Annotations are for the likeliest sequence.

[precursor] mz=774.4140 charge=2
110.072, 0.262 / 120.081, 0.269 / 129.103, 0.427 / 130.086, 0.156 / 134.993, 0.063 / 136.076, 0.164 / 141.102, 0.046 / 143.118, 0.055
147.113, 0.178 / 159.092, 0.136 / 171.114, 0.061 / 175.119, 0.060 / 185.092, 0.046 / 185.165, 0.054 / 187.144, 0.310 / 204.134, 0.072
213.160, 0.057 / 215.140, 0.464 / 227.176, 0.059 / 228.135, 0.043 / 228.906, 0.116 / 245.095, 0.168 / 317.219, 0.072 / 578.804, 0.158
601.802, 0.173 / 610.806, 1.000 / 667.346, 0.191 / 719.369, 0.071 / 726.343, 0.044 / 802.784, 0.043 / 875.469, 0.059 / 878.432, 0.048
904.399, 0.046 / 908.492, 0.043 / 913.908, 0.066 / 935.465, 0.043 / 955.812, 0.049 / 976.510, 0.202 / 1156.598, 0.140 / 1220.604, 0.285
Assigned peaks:
  147.11 y1 +K
  204.13 y2 +G
  317.22 y3 +I
  719.37 y7
  875.47 y9 +GV
  976.51 y10 +T
  1220.60 y12 +PM[Oxidation]
  610.81 y12++
  667.35 y13++ +L
  215.14 b2 +TL
  129.10 y1-H2O
  130.09 y1-NH3
  1156.60 y12-CH4SO
  578.80 y12-CH4SO++
  601.80 y12-H2O++
  187.14 a2
  143.12 internal-IG-CO
  171.11 internal-IG
  227.18 internal-LL
  245.10 internal-PM[Oxidation]
Hits:
#1 TLLPM[Oxidation]TGVMVGDIGK 99%
Formula: C67H118N16O21S2
Theoretical neutral mass: 1546.8099 Da
Share of listed intensity explained: 72%
Bond coverage: 8 of 14
From protein: Peroxisomal acyl-coenzyme A oxidase 3 (Acox3, Q9EPL9)
Species: Mus musculus
Measured neutral mass: 1546.813 Da
Residues whose order the peaks leave open: T1-L2, P4-M5, G7-V8, M9-D12

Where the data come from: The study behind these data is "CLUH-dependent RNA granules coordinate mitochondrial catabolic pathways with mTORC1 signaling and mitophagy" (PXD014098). In terms of species, the sample is from Mus musculus. Digestion protease: trypsin. Mass spectrometer Q Exactive, fragmentation HCD.